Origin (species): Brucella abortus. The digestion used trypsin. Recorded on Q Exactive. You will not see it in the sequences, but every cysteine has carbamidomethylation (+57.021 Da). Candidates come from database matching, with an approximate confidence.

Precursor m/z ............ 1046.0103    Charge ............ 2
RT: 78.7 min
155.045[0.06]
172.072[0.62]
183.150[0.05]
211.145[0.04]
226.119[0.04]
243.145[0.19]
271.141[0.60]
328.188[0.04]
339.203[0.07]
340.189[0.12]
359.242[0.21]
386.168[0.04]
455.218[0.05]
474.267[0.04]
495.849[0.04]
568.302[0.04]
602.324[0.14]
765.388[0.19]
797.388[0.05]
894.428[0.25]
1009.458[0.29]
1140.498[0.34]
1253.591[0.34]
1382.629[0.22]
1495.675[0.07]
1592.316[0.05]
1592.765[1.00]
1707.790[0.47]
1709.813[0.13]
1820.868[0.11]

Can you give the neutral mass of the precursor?
Neutral mass: 2090.006 Da; formula: (m/z − 1.00728) × 2.

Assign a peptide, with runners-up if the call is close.
GNVIDPLELMDEYGADALR
Confidence: secure

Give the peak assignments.
155.05 -> b2-NH3 | 172.07 -> b2 | 183.15 -> int. PL-CO | 211.15 -> int. PL | 243.15 -> a3 | 271.14 -> b3 | 328.19 -> int. VID | 340.19 -> int. PLE | 359.24 -> y3 | 474.27 -> y4 | 602.32 -> y6 | 765.39 -> y7 | 894.43 -> y8 | 1009.46 -> y9 | 1140.50 -> y10 | 1253.59 -> y11 | 1382.63 -> y12 | 1592.77 -> y14 | 1707.79 -> y15 | 1820.87 -> y16

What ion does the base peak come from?
At m/z 1592.765 the ion is y14, which denotes the last 14 residues (PLELMDEYGADALR), charge 1+.

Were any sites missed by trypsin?
The peptide contains none.

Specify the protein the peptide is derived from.
Valine--tRNA ligase (valS, Q57DG5), residues 560 to 578.

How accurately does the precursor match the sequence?
The theoretical value, m/z 1046.0068, yields a relative error of +3.4 ppm.